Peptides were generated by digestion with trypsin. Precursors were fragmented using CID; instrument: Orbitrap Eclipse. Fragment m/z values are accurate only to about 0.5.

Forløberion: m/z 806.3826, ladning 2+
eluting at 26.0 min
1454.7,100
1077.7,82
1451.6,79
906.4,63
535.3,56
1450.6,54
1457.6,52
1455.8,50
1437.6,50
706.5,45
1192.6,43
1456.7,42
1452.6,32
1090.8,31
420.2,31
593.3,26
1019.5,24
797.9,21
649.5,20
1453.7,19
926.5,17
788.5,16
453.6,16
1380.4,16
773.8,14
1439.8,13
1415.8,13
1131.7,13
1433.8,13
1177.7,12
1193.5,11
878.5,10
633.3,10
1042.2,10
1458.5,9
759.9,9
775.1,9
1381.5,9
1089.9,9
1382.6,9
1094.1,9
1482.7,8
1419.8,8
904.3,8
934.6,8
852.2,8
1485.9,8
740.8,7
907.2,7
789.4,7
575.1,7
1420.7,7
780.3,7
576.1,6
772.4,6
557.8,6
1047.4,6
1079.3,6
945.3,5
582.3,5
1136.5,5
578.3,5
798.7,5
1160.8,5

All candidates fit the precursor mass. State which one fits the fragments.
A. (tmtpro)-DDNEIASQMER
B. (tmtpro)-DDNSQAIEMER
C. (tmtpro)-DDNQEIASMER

(tmtpro)-DDNQEIASMER, candidate C.

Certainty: 99%
Peak labels: 420.2 is b1, 535.3 is b2, 593.3 is y5, 649.5 is b3, 706.5 is y6, 878.5 is a5, 906.4 is b5, 907.2 is b5 13C, 1019.5 is b6, 1077.7 is y9, 1177.7 is b8, 1192.6 is y10, 1193.5 is y10 13C, 1437.6 is b10